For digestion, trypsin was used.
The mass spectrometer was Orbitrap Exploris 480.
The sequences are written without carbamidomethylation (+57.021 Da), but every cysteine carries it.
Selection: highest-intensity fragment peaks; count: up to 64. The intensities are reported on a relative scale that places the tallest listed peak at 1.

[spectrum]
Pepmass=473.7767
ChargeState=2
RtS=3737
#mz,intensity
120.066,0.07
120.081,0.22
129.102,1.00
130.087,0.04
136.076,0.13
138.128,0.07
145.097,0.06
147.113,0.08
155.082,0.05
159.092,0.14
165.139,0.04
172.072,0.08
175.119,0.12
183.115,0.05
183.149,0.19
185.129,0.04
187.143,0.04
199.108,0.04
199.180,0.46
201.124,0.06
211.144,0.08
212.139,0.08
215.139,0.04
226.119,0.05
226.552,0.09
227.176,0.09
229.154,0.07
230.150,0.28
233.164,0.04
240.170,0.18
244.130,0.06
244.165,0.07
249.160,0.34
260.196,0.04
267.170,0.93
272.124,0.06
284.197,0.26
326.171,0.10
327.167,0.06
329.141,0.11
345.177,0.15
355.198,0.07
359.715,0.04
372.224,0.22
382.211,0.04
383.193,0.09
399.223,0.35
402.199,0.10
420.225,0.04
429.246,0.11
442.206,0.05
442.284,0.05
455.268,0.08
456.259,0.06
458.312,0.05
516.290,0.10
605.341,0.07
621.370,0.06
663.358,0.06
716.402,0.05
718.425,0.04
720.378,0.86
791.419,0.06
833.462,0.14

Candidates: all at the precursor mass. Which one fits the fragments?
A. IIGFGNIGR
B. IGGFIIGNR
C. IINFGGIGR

IIGFGNIGR, option A.

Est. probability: 99%
Marked peaks:
- 120.081: imm F
- 175.119: y1
- 199.180: a2
- 227.176: b2
- 284.197: b3
- 516.290: y5
- 663.358: y6
- 720.378: y7
- 833.462: y8